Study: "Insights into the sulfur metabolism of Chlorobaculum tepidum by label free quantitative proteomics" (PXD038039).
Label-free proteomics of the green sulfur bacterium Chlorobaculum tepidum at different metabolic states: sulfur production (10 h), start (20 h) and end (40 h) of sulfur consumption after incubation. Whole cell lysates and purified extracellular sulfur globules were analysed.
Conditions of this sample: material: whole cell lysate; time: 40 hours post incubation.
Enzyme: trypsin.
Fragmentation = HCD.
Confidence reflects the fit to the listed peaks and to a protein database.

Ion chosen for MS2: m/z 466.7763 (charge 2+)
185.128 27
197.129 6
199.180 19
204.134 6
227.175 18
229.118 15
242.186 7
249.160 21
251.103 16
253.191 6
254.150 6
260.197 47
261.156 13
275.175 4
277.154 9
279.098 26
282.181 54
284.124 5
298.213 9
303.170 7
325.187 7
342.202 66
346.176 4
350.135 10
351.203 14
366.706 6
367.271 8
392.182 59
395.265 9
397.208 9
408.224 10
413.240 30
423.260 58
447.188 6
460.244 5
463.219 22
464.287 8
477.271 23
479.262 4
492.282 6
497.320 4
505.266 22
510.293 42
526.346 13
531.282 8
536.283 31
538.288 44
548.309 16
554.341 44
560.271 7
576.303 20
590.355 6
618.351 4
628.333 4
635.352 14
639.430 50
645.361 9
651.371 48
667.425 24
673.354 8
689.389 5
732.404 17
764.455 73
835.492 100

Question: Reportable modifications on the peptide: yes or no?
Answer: No, none.

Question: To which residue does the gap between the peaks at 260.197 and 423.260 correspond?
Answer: That is a gap of 163.063, so it matches tyrosine (Y) (residue mass 163.063).

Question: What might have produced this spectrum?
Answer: PALLDYLK, secure, 99%

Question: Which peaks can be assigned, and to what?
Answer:
835.492,y7
764.455,y6
342.202,internal-LLD
392.182,internal-LDY
423.260,y3
282.181,b3
651.371,y5
260.197,y2
538.288,y4
510.293,b5
413.240,internal-ALLD
505.266,internal-LLDY
395.265,b4
645.361,a6
298.213,internal-ALL
367.271,a4
673.354,b6
242.186,y2-H2O
492.282,b5-H2O